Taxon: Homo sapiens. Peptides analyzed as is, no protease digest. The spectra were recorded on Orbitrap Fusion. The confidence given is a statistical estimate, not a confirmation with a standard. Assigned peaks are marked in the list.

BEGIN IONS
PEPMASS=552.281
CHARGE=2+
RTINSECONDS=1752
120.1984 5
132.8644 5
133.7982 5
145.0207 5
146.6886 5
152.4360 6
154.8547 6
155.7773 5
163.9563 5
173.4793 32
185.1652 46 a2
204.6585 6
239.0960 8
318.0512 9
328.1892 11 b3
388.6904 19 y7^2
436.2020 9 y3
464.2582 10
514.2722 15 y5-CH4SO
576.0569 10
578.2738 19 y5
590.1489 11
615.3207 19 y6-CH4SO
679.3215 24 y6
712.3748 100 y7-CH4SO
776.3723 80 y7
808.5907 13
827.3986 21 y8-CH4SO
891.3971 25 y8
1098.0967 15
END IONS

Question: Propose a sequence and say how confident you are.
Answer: {"VLDPTAANRM[+15.9949]": "high, 99%"}

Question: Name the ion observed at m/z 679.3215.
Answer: The peak at m/z 679.3215 is the ion y6, which here means the last 6 residues (TAANRM), charge 1+.

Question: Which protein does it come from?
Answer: RUS family member 1 (RUSF1, Q96GQ5), residues 305 to 314.

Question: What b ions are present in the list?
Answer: b3.

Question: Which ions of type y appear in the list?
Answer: y3, y5, y6, y7 and y8.